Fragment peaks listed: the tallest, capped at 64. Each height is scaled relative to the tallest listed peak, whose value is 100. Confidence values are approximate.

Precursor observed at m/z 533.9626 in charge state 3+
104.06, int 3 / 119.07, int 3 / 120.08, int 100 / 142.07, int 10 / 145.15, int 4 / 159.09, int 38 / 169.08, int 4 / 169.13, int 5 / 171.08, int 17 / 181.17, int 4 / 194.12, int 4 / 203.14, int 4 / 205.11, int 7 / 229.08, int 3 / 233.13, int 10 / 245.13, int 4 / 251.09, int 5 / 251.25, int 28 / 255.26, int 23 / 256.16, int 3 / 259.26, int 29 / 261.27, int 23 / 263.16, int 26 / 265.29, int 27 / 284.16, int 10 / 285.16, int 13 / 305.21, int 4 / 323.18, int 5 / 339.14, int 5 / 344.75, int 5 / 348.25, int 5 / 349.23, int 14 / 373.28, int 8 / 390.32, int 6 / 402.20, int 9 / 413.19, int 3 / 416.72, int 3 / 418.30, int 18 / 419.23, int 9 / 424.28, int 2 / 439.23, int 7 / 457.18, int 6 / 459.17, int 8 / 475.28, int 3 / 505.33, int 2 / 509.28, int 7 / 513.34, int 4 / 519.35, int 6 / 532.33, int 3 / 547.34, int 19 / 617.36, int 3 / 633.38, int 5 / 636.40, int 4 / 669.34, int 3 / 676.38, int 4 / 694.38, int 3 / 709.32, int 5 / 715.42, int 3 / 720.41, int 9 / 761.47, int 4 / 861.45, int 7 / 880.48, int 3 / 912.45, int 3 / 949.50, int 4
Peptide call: [TMTpro]-LEWFSTLFPR
Probability correct: 99%
Theoretical neutral mass: 1598.8782 Da | Mass error: -7.6 ppm | Bond coverage: 6 of 9 | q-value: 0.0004 | Observed mass: 1598.866 Da | Residues the ladder does not order: W3-F4, F8-R10
Peak annotations: imm F = 120.08, imm W = 159.09, b2 = 547.34, b1 = 418.30, y3 = 419.23, y6 = 720.41, a2 = 519.35, y5 = 633.38, b5-H2O = 949.50, cleaved tag = 305.21, y4 = 532.33, b4 = 880.48, b3-H2O = 715.42

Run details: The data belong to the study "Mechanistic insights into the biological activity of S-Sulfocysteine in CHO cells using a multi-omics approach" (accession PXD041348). Taxon: Cricetulus griseus. Recorded for this sample: run type: fraction series; strain: CHO-K1 GS; material: cells; extract: tryptic peptides, high pH reversed-phase fraction; fraction: fraction 4. Digestion of the proteins employed trypsin. The mass spectrometer used for acquisition was timsTOF Pro.